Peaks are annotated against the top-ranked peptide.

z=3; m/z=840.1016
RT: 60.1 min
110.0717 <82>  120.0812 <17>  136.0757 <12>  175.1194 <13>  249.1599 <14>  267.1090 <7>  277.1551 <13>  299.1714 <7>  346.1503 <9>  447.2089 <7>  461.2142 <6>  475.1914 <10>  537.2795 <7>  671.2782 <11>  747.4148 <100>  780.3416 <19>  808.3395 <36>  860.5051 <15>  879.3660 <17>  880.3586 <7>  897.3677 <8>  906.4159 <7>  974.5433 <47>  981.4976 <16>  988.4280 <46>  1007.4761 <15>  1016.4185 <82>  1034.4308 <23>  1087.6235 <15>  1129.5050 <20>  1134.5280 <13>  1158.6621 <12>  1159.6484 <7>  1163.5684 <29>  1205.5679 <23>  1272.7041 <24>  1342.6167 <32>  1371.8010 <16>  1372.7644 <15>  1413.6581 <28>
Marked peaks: 175.1194 = y_1, 537.2795 = y_4, 747.4148 = y_6, 860.5051 = y_7, 974.5433 = y_8, 1087.6235 = y_9, 1158.6621 = y_10, 1272.7041 = y_11, 897.3677 = b_8, 1034.4308 = b_9, 346.1503 = b_3-H2O, 475.1914 = b_4-H2O, 879.3660 = b_8-H2O, 1016.4185 = b_9-H2O, 1129.5050 = b_10-H2O, 1342.6167 = b_12-H2O, 1413.6581 = b_13-H2O, 1163.5684 = b_21-H2O^2, 267.1090 = int HE, 299.1714 = int NAI, 110.0717 = imm(H), 120.0812 = imm(F)
Top hit: EPHEFEAGHIVNAINIPLSQFR - very high, 99%
PTMs: none
Calculated monoisotopic mass: 2517.2765 Da
Precursor mass error: +2.6 ppm
Explained intensity: 68%
Cleavages seen: 10 of 21
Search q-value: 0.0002
From protein: Coenzyme A disulfide reductase (TPE_2679, S6A585)
Protein positions: 474-495
Order taken from the database: E1-G8, I10-V11, P17-L18, S19-F21

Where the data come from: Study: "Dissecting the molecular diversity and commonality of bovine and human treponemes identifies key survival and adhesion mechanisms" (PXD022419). Recorded for this sample: organism: Treponema pedis; material: cell pellet. Protein cleavage by trypsin. The mass spectrometer used for acquisition was Q Exactive.